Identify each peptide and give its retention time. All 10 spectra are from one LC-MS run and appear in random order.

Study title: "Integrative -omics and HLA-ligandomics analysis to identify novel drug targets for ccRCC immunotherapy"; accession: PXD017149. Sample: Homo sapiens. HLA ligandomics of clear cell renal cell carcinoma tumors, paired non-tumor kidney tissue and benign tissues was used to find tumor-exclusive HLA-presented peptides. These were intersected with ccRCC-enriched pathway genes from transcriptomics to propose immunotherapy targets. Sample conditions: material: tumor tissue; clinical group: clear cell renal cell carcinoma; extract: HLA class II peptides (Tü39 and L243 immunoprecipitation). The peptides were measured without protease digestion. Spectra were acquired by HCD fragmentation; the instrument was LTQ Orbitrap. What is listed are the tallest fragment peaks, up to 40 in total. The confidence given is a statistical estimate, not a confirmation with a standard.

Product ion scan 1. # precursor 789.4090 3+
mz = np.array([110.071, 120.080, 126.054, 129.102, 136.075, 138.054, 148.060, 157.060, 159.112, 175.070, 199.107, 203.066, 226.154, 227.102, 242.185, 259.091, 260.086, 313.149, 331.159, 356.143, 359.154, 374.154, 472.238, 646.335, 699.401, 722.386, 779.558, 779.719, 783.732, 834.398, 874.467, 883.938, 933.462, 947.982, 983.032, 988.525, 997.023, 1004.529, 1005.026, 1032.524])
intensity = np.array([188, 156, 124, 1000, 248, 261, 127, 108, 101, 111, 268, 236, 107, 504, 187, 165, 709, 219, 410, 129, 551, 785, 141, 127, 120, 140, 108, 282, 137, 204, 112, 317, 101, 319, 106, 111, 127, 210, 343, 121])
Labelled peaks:
y1 148.060
y3 374.154
y8 933.462
y9 1032.524
y11++ 646.335
y14++ 834.398
y15++ 883.938
y16++ 947.982
y17++ 1004.529
b2 203.066
b3 260.086
b4 359.154
b5 472.238
b7 699.401
b18++ 997.023
y2-H2O 259.091
y3-H2O 356.143
a2 175.070
a4 331.159
precursor-NH3+++ 783.732
internal-TP 199.107
internal-PE 227.102
internal-IK 242.185
imm(F) 120.080
y17++ iso1 1005.026
Putative IDs:
- SDGVIKVFNDMKVRKSSTPEE | 0.99
RT (min): 43.3

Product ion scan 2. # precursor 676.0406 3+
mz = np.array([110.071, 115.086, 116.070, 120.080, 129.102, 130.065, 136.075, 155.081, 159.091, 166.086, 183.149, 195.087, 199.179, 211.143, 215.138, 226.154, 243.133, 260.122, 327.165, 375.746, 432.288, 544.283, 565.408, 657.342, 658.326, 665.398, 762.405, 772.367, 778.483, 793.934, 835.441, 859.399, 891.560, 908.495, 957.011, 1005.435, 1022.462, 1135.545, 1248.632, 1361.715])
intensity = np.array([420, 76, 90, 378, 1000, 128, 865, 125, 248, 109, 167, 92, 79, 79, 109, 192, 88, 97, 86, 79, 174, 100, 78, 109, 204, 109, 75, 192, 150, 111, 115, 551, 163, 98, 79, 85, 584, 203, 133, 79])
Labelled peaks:
y3 260.122
y5 544.283
y6 658.326
y7 772.367
y8 859.399
y9 1022.462
y10 1135.545
y11 1248.632
y12 1361.715
y14++ 793.934
y17++ 908.495
y18++ 957.011
b2 211.143
b7 665.398
b8 778.483
b9 891.560
y9-NH3 1005.435
a2 183.149
internal-PG 155.081
internal-PK 226.154
internal-PGTA 327.165
internal-PKLLI 565.408
imm(Y) 136.075
Putative IDs:
- LPGTAPKLLIYSNNQRPSG | 0.99
RT (min): 49.5

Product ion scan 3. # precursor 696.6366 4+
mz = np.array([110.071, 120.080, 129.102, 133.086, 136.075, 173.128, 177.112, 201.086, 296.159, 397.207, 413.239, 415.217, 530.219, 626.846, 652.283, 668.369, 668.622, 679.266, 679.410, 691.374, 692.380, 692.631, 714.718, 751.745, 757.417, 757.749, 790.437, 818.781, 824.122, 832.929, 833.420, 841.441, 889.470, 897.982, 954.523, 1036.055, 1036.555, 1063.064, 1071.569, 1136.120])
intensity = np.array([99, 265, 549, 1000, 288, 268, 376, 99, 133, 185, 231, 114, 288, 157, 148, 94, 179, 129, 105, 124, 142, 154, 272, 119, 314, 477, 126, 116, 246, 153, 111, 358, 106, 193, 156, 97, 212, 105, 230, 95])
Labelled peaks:
y6++ 413.239
y10++ 626.846
y14++ 841.441
y15++ 897.982
y17++ 1036.055
y18++ 1071.569
y18+++ 714.718
y19+++ 757.417
y20+++ 790.437
y21+++ 824.122
y23++++ 668.369
b2 201.086
b4 415.217
y14-NH3++ 832.929
y15-NH3++ 889.470
y18-NH3++ 1063.064
b3-H2O 296.159
b4-H2O 397.207
precursor-NH3++++ 692.380
imm(F) 120.080
imm(Y) 136.075
y23++++ iso1 668.622
precursor-NH3++++ iso1 692.631
y19+++ iso1 757.749
y17++ iso1 1036.555
Putative IDs:
- [Acetyl]-ASLTVKAYLLGKEDAAREIRRFSF | 0.99
RT (min): 72.9

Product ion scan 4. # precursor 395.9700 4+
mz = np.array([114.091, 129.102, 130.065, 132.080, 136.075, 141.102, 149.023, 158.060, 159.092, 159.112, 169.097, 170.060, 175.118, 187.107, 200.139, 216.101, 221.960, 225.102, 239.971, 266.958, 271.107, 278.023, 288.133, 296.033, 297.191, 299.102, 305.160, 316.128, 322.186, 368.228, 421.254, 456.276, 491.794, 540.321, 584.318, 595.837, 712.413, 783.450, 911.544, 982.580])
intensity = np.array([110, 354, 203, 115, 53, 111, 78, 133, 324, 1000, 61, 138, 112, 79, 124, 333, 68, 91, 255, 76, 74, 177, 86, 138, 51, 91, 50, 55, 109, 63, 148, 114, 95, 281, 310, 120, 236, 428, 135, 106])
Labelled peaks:
y1 175.118
y2 322.186
y3 421.254
y4 584.318
y5 712.413
y6 783.450
y7 911.544
y7++ 456.276
y8 982.580
y8++ 491.794
y9++ 540.321
b2 187.107
y2-NH3 305.160
y10-H2O++ 595.837
b2-H2O 169.097
a2 159.112
internal-AK 200.139
internal-WE-CO 288.133
internal-PAK 297.191
internal-WE 316.128
internal-PAKA 368.228
imm(Y) 136.075
imm(W) 159.092
Putative IDs:
- SVWEPAKAKYVFR | 0.99
RT (min): 43.2

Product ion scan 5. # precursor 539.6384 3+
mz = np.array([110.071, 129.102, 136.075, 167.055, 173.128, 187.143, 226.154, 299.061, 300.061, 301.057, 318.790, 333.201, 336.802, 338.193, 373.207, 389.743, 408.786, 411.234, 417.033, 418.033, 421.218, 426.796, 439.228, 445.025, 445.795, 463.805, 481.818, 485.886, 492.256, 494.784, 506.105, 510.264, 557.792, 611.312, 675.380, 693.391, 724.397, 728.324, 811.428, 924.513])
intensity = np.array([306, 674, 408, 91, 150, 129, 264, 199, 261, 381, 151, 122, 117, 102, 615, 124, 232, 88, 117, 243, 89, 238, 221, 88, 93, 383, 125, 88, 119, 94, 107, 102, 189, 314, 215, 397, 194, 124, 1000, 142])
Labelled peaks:
y3 373.207
y4 510.264
y5 611.312
y6 724.397
y7 811.428
y8 924.513
b2++ 129.102
b6 693.391
y4-H2O 492.256
b6-H2O 675.380
b6-H2O++ 338.193
internal-PK 226.154
internal-SITH 439.228
imm(H) 110.071
imm(Y) 136.075
Putative IDs:
- KKATYTISITHPKE | 0.99
RT (min): 24.5

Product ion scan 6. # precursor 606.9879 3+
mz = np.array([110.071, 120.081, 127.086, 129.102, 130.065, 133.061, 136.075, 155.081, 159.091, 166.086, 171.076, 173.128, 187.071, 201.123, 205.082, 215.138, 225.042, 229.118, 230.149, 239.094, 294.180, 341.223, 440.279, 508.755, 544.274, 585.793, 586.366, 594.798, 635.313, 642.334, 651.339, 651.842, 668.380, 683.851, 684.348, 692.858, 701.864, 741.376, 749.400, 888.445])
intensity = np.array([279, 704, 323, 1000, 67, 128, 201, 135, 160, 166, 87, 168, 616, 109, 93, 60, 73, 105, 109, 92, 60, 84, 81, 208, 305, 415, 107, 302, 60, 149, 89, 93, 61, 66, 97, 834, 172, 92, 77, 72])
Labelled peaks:
y2 205.082
b6 741.376
b7 888.445
b8++ 508.755
b9++ 544.274
b10++ 594.798
b11++ 651.339
b12++ 701.864
y2-H2O 187.071
b10-H2O++ 585.793
b11-H2O++ 642.334
b12-H2O++ 692.858
b13-H2O++ 749.400
internal-VE-CO 201.123
internal-TI 215.138
internal-VE 229.118
imm(H) 110.071
imm(F) 120.081
imm(Y) 136.075
b11++ iso1 651.842
Putative IDs:
- INRYGHFQATITIVEG | 0.99
RT (min): 52.1

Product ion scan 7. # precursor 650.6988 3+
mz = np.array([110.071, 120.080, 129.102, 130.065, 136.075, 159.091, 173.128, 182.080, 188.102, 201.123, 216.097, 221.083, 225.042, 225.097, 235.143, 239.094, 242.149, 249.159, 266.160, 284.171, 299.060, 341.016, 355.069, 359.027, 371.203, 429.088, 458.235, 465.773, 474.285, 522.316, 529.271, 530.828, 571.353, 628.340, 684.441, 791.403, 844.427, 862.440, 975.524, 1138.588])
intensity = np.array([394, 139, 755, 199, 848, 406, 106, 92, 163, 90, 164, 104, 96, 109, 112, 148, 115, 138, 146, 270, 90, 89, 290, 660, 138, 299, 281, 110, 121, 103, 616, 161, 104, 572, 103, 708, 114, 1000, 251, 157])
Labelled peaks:
y2 284.171
y3 371.203
y4 458.235
y5 529.271
y6 628.340
y7 791.403
y8 862.440
y9 975.524
y10 1138.588
b2 216.097
b5 571.353
b6 684.441
y1-H2O 129.102
y2-H2O 266.160
y8-H2O 844.427
a2 188.102
internal-SH 225.097
internal-IQ 242.149
imm(H) 110.071
imm(Y) 136.075
Putative IDs:
- NTKKVIQYLAYVASSHK | 0.99
RT (min): 48.3

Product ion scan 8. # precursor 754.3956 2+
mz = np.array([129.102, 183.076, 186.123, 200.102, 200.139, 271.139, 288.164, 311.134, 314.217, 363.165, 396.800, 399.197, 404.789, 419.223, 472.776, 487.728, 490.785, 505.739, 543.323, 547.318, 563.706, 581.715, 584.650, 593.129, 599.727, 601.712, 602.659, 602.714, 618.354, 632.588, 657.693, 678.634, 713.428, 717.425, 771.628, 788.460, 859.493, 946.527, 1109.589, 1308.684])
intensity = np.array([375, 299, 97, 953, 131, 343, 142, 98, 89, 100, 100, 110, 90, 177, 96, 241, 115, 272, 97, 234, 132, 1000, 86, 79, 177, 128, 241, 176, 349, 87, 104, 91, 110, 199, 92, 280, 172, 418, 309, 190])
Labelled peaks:
y5 419.223
y6 547.318
y7 618.354
y8 717.425
y9 788.460
y10 859.493
y11 946.527
y12 1109.589
y14 1308.684
b2 200.102
b3 271.139
b4 399.197
b2-NH3 183.076
internal-KG 186.123
internal-AK 200.139
internal-KGK 314.217
internal-AQY 363.165
Putative IDs:
- AQAQYSAAVAKGKSAG | 0.99
RT (min): 19.6

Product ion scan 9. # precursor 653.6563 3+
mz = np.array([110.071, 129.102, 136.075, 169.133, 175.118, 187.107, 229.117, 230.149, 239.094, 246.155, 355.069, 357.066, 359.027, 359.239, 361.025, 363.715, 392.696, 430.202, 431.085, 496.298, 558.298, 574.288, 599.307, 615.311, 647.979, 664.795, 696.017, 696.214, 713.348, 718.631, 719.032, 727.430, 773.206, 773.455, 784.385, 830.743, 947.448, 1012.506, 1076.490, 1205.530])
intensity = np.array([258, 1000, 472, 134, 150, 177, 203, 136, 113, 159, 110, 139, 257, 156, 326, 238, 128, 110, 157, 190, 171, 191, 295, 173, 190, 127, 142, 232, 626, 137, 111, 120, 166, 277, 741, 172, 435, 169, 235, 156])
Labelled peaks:
y1 175.118
y2 246.155
y3 359.239
y4 496.298
y5 599.307
y6 713.348
y7 784.385
y7++ 392.696
y8 947.448
y9 1076.490
y10 1205.530
y16+++ 615.311
b4 430.202
b5 558.298
b9 1012.506
precursor-NH3+++ 647.979
internal-VE 229.117
imm(H) 110.071
imm(Y) 136.075
Putative IDs:
- DGTRKPVEEYANCHLAR | 0.99
RT (min): 30.6

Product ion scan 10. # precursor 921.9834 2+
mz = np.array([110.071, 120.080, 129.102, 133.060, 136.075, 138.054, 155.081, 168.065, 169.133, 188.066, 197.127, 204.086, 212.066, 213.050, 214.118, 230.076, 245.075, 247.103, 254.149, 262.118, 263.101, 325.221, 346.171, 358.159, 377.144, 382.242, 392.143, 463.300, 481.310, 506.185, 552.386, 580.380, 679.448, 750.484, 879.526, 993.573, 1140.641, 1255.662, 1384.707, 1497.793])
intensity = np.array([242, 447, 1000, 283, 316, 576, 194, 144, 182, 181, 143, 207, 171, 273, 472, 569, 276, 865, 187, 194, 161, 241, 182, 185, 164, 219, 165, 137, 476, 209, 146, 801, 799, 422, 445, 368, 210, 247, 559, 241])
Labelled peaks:
y1 133.060
y2 247.103
y3 346.171
b2 155.081
b3 254.149
b4 382.242
b5 481.310
b6 580.380
b7 679.448
b8 750.484
b9 879.526
b10 993.573
b11 1140.641
b12 1255.662
b13 1384.707
b14 1497.793
y2-NH3 230.076
b5-H2O 463.300
a6 552.386
internal-PV-CO 169.133
internal-PV 197.127
internal-VN 214.118
internal-DE 245.075
internal-NF 262.118
internal-FD 263.101
internal-PVK 325.221
internal-DEI 358.159
internal-NFD 377.144
internal-FDE 392.143
internal-ENFD 506.185
imm(F) 120.080
Putative IDs:
- GPVKVVVAENFDEIVNN | 0.99
RT (min): 65.4